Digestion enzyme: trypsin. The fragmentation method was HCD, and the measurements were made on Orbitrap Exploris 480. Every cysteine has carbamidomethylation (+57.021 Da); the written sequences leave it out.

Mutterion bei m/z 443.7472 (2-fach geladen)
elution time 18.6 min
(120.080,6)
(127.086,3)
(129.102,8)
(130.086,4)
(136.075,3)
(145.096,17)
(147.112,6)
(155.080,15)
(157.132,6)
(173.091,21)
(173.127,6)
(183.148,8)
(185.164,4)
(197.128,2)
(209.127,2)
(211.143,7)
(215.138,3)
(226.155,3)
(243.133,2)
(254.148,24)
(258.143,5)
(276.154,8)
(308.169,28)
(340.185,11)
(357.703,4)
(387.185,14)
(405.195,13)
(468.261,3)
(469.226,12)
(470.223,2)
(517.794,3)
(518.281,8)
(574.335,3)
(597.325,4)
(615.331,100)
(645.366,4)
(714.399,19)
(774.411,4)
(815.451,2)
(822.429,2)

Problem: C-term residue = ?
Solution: Lysine, K.

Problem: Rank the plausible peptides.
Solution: ATVPIEEK [firm]

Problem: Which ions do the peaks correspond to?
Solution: 129.102 y1-H2O | 130.086 y1-NH3 | 145.096 a2 | 147.112 y1 | 155.080 b2-H2O | 173.091 b2 | 183.148 PI-CO internal | 197.128 VP internal | 211.143 PI internal | 215.138 IE-CO internal | 243.133 IE internal | 254.148 b3-H2O | 258.143 y2-H2O | 276.154 y2 | 308.169 y5^2 | 340.185 PIE internal | 357.703 y6^2 | 387.185 y3-H2O | 405.195 y3 | 469.226 PIEE internal | 518.281 y4 | 597.325 y5-H2O | 615.331 y5 | 714.399 y6 | 815.451 y7

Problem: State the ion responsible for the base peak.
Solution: m/z 615.331 represents y5, namely the last 5 residues (PIEEK), charge 1+.

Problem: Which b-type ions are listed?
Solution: b2.